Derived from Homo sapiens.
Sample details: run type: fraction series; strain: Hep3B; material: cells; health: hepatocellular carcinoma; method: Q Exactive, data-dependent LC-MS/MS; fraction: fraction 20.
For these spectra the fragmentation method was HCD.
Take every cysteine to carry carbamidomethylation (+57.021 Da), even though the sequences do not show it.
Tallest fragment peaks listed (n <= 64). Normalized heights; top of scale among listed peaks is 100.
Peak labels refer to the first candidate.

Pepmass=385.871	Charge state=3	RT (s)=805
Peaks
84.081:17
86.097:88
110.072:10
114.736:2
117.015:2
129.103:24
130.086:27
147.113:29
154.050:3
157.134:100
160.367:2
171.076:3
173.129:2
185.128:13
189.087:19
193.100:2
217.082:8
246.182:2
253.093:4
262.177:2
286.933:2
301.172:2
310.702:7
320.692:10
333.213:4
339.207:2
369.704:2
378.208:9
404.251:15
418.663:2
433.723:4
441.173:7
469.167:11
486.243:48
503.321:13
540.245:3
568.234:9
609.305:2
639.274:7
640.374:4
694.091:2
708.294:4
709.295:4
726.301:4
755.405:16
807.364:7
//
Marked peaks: y1 147.11, y2 246.18, y3 333.21, y4 404.25, y5 503.32, y6 640.37, y6^2 320.69, y7 755.41, y7^2 378.21, y9^2 486.24, b2 185.13, y1-H2O 129.10, y1-NH3 130.09, y8-H2O^2 433.72, a2 157.13, internal SE-CO 189.09, internal SE 217.08, internal DH 253.09, internal SEDH 469.17, imm(K-NH3) 84.08, imm(L/I) 86.10, imm(H) 110.07
Match: AISEDHVASVK
Chance of being right: 99%
Modified residues: none
Calculated mass: 1154.5932 Da
Share of listed intensity explained: 85%
Backbone bonds with an ion: 8 of 10
Protein: Echinoderm microtubule-associated protein-like 4 (EML4, Q9HC35)
Position in protein: 53-63
Species: Homo sapiens
Measured neutral mass: 1154.591 Da